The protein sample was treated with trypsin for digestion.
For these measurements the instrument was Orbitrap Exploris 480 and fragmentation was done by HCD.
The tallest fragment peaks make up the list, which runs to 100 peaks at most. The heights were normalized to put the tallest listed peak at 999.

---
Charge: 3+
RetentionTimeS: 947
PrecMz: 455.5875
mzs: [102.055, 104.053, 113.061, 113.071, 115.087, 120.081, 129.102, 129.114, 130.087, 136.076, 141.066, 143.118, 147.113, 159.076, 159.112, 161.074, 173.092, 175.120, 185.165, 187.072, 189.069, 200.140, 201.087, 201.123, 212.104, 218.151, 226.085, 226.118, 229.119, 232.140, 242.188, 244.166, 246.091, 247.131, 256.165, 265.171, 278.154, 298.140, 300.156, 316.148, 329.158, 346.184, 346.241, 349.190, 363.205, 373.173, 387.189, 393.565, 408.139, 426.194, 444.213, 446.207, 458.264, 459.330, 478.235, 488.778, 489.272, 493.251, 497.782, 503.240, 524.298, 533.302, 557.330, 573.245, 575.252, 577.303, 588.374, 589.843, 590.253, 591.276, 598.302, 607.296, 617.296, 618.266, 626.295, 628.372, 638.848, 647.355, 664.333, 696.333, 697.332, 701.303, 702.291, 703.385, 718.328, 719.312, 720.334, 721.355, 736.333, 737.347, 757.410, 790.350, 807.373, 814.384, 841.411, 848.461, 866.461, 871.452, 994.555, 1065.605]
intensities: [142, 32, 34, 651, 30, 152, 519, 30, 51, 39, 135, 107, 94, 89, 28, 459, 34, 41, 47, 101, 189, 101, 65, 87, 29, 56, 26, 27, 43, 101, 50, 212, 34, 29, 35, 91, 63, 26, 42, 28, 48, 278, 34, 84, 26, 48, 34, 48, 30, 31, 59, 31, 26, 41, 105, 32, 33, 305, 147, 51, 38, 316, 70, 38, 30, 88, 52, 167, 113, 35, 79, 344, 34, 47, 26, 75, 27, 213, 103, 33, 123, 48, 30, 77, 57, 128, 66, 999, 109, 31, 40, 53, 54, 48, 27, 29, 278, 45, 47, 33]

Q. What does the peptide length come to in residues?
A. It has 12 residues.

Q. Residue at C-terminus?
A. Residue: lysine (K).

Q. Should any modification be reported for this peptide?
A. Modifications to report: none.

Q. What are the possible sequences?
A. ADIAKYDELKAK - firm, 99%

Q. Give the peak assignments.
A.
y1-H2O 129.10
y9 2+ 533.30
y7 866.46
y11 2+ 647.36
y10 2+ 589.84
y8 2+ 497.78
imm E 102.06
y2-H2O 200.14
b2 187.07
y1 147.11
a2 159.08
y2-NH3 201.12
y2 218.15
y5 588.37
y1-NH3 130.09
y10 3+ 393.57
y8 994.56
b3 300.16
y4 459.33
imm Y 136.08
y9-H2O 2+ 524.30
y3 346.24
y8-NH3 2+ 489.27
y9 1065.61
y8-H2O 2+ 488.78
int YDE 408.14
y7-H2O 848.46
y11-NH3 2+ 638.85
int AKY 363.21
Probably mixed in: LKESVAENFNGR [z=3] - y1 175.12, y2 232.14, b2 242.19, y3 346.18, b4 458.26, y4 493.25, b5 557.33, y5 607.30, y6 736.33, b7 757.41, y7 807.37, b8 871.45